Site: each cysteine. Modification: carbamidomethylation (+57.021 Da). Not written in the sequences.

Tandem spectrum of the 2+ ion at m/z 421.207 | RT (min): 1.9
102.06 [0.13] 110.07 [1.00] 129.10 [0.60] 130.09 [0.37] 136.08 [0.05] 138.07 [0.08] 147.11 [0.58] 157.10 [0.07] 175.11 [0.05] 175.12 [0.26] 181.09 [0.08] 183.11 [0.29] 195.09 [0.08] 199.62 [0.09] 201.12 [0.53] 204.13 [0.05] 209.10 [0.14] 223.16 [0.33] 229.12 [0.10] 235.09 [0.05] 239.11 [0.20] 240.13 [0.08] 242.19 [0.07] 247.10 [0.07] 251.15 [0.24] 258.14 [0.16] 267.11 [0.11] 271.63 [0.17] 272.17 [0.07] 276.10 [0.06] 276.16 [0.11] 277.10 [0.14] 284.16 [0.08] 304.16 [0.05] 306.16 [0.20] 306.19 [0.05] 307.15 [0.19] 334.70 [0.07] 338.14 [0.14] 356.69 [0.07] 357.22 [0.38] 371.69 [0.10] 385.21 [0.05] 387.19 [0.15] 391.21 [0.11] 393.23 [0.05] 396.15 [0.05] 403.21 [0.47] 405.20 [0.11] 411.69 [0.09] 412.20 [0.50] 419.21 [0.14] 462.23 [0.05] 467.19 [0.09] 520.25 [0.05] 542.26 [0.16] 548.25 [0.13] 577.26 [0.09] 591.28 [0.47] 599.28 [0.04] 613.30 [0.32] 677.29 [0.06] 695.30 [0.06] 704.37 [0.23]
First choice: EVAHEEK
Confidence in the match: high
PTMs: none | Elemental formula: C35H56N10O14 | Theoretical neutral mass: 840.3977 Da | Bond coverage: 6 of 6 | Observed mass: 840.399 Da | Stretches of unproven order: none
What each peak is:
ion	m/z
y1 +K	147.11
y2 +E	276.16
y3 +E	405.20
y4 +H	542.26
y4^2+	271.63
y5 +A	613.30
y5^2+	307.15
y6^2+ +V	356.69
b2 +EV	229.12
b6	695.30
y1-H2O	129.10
y1-NH3	130.09
y2-H2O	258.14
y3-H2O	387.19
b4-H2O	419.21
b5-H2O	548.25
b6-H2O	677.29
a1	102.06
a2	201.12
parent-H2O^2+	412.20
int(AH)	209.10
int(HE-CO)	239.11
int(HE)	267.11
int(HEE)	396.15
int(AHEE)	467.19
imm(H)	110.07

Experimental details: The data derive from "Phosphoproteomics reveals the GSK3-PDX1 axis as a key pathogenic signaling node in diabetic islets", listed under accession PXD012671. Species in the dataset: Homo sapiens and Mus musculus. Proteins were proteolysed with trypsin. The peptide ions were fragmented by HCD; the mass spectrometer was Q Exactive.